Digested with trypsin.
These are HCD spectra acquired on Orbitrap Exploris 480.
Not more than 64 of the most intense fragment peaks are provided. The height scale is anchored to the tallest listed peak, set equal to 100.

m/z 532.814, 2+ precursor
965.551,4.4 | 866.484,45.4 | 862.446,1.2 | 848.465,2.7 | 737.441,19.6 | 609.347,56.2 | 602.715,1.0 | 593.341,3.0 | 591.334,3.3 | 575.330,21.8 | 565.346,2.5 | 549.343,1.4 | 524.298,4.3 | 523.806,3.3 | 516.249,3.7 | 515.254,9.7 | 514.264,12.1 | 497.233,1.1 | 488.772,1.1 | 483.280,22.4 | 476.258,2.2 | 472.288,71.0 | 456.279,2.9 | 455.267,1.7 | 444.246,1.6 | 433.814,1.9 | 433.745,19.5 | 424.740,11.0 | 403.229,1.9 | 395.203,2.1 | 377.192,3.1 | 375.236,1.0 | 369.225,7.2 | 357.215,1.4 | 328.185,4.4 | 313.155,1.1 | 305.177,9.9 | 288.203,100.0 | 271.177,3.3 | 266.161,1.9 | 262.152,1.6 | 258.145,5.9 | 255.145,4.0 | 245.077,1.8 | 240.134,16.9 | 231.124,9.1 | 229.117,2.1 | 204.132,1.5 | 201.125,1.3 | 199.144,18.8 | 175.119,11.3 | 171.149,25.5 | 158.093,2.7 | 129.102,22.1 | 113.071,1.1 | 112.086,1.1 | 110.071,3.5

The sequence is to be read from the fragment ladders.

Precursor record: m/z 532.814 | charge 2+ | neutral mass 1063.613 Da.

From the C-terminus, the y series, with water plus one proton (19.018) as its origin:
y1 175.119: +156.101 = R
y2 262.152: +87.033 = S
y3 375.236: +113.084 = L/I
y4 472.288: +97.052 = P
y5 609.347: +137.059 = H
y6 737.441: +128.094 = K
y7 866.484: +129.043 = E
y8 965.551: +99.067 = V
MH+ - last y ion: 99.07 = V

b ladder from the N-terminus, baseline proton = 1.007:
b2 199.144: +198.137 = perhaps V + V
b3 328.185: +129.041 = E
b4 456.279: +128.094 = K
b5 593.341: +137.062 = H

Peptide: VVEKHPLSR | calculated mass: 1063.614 Da. The steps do not tell L from I, so the letters chosen there are not shown by the ladders.

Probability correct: 0.99
Fragment matches:
m/z 110.071: H immonium
m/z 112.086: R-NH3 immonium
m/z 158.093: y1-NH3
m/z 171.149: a2
m/z 175.119: y1
m/z 199.144: b2
m/z 201.125: internal LS
m/z 229.117: internal VE
m/z 240.134: internal EK-H2O
m/z 258.145: internal EK
m/z 262.152: y2
m/z 266.161: internal KH
m/z 305.177: y5++
m/z 328.185: b3
m/z 357.215: internal VEK
m/z 369.225: y6++
m/z 375.236: y3
m/z 377.192: internal EKH-H2O
m/z 395.203: internal EKH
m/z 424.740: y7-H2O++
m/z 433.745: y7++
m/z 456.279: b4
m/z 472.288: y4
m/z 483.280: y8++
m/z 523.806: parent-H2O++
m/z 524.298: parent-NH3++
m/z 565.346: a5
m/z 575.330: b5-H2O
m/z 591.334: y5-H2O
m/z 593.341: b5
m/z 609.347: y5
m/z 737.441: y6
m/z 848.465: y7-H2O
m/z 866.484: y7
m/z 965.551: y8